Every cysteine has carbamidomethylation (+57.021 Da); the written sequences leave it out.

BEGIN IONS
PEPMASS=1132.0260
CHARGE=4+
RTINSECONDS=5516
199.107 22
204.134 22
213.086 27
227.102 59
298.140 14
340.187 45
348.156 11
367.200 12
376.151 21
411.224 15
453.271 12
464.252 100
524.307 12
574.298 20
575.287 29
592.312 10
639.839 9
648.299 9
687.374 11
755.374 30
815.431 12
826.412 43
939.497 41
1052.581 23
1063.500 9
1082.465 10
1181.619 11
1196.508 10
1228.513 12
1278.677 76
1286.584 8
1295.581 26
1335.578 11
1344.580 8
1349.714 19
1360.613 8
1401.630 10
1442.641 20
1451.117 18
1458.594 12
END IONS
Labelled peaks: y2 = 204.134, y3 = 367.200, y4 = 464.252, y5 = 592.312, y6 = 755.374, y7 = 826.412, y8 = 939.497, y9 = 1052.581, y10 = 1181.619, y11 = 1278.677, y11 2+ = 639.839, y12 = 1349.714, b9 = 1082.465, b10 = 1196.508, b11 = 1295.581, b11 2+ = 648.299, b12 = 1442.641, b23 2+ = 1344.580, y5-NH3 = 575.287, b19-NH3 2+ = 1063.500, b23-H2O 2+ = 1335.578, b25-H3PO4 2+ = 1401.630, int PE-CO = 199.107, int PD = 213.086, int PE = 227.102, int APE = 298.140, int PEI = 340.187, int PDY = 376.151, int IAPE = 411.224, int PEII = 453.271, int PEIIA = 524.307, int PEIIAY = 687.374
Assignment: ITDFGMCKENVFPGSTTRTFCGT[Phospho]PDYIAPEIIAYQPYGK
Confidence: outside chance, 35%
Also possible: ITDFGMCKENVFPGS[Phospho]TTRTFCGTPDYIAPEIIAYQPYGK - outside chance, 20%; ITDFGMCKENVFPGSTTRT[Phospho]FCGTPDYIAPEIIAYQPYGK - outside chance, 10%; ITDFGMCKENVFPGST[Phospho]TRTFCGTPDYIAPEIIAYQPYGK - outside chance, 10%

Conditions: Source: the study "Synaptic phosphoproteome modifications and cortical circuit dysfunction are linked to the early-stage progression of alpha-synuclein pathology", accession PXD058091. The sample is from Mus musculus. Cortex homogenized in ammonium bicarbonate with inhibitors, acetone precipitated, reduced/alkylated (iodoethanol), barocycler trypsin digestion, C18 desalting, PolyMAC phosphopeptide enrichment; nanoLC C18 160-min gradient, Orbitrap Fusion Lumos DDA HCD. The digesting enzyme was trypsin. MS instrument: Orbitrap Fusion Lumos | fragmentation: HCD.